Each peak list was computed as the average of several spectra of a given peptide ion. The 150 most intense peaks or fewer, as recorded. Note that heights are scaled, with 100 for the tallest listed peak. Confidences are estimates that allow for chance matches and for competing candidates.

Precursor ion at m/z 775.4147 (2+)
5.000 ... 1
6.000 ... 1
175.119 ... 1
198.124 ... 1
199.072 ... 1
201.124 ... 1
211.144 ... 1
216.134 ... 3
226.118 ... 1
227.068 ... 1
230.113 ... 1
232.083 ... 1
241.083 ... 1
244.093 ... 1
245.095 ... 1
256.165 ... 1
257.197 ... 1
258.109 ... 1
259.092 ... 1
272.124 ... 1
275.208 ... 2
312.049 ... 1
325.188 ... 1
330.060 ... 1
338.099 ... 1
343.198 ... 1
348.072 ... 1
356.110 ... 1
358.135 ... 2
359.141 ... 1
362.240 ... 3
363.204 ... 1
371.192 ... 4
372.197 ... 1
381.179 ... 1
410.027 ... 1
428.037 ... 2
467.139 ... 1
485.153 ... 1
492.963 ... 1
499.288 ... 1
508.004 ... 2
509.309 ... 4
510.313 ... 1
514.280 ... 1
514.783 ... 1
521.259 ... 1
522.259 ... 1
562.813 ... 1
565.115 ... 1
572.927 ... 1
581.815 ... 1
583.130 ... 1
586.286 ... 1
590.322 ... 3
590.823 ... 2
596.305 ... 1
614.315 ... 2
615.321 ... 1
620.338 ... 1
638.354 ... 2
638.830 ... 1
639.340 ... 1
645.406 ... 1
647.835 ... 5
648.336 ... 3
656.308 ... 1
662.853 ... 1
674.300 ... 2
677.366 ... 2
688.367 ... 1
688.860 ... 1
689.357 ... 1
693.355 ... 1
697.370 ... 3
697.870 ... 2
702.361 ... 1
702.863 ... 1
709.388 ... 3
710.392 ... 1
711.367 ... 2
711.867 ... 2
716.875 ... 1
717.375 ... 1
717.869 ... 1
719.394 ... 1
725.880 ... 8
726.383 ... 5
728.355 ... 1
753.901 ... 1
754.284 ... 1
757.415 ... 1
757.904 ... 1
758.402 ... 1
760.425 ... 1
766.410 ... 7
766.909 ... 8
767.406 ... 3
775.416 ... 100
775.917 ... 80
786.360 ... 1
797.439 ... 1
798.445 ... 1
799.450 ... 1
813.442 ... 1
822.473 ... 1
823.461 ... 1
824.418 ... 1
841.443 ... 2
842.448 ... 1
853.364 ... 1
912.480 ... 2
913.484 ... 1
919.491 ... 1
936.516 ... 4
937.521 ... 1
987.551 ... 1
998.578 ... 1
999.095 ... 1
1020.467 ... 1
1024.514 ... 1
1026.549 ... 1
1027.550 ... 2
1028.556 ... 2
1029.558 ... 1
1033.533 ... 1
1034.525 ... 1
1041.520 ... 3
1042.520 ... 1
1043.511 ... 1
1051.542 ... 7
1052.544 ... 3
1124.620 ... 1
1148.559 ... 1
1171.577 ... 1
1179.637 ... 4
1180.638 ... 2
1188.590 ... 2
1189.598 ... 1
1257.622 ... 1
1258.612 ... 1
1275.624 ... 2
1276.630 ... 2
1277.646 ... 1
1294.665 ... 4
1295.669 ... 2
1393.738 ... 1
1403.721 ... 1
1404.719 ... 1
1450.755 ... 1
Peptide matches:
* VGVDKDNLAEFSKK 99%
Explained intensity: 86%
Bond coverage: 13 of 13
From protein: D-galactose/methyl-galactoside binding periplasmic protein MglB (mglB, P0AEE5)
Residues: 319-332
Order not shown by the fragments: none
Peak labels: 275.208: y2, 362.240: y3, 509.309: y4, 638.354: y5, 709.388: y6, 822.473: y7, 936.516: y8, 1051.542: y9, 1179.637: y10, 590.322: y10²⁺, 1294.665: y11, 647.835: y11²⁺, 1393.738: y12, 697.370: y12²⁺, 1450.755: y13, 725.880: y13²⁺, 256.165: b3, 371.192: b4, 499.288: b5, 614.315: b6, 728.355: b7, 841.443: b8, 912.480: b9, 1041.520: b10, 521.259: b10²⁺, 1188.590: b11, 1275.624: b12, 1403.721: b13, 702.361: b13²⁺, 257.197: y2-H2O, 620.338: y5-H2O, 919.491: y8-NH3, 1033.533: y9-H2O, 638.830: y11-H2O²⁺, 688.367: y12-H2O²⁺, 688.860: y12-NH3²⁺, 716.875: y13-H2O²⁺, 717.375: y13-NH3²⁺, 596.305: b6-H2O, 824.418: b8-NH3, 586.286: b11-NH3²⁺, 1257.622: b12-H2O, 693.355: b13-H2O²⁺, 343.198: a4, 813.442: a8, 766.410: prec-H2O²⁺, 766.909: prec-NH3²⁺, 775.416: prec²⁺, 198.124: internal-SK-H2O, 216.134: internal-SK, 272.124: internal-GVD, 363.204: internal-FSK, 372.197: b4 M+1, 510.313: y4 M+1, 590.823: y10²⁺ M+1, 615.321: b6 M+1, 648.336: y11²⁺ M+1, 689.357: y12-NH3²⁺ M+1, 697.870: y12²⁺ M+1, 702.863: b13²⁺ M+1, 710.392: y6 M+1, 717.869: y13-NH3²⁺ M+1, 726.383: y13²⁺ M+1, 767.406: prec-NH3²⁺ M+1, 775.917: prec²⁺ M+1, 842.448: b8 M+1, 913.484: b9 M+1, 937.521: y8 M+1, 1034.525: y9-H2O M+1, 1042.520: b10 M+1, 1043.511: b10 M+2, 1052.544: y9 M+1, 1180.638: y10 M+1, 1189.598: b11 M+1, 1258.612: b12-H2O M+1, 1276.630: b12 M+1, 1277.646: b12 M+2, 1295.669: y11 M+1, 1404.719: b13 M+1

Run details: The biological material was derived from Escherichia coli. Which fragmentation method? HCD.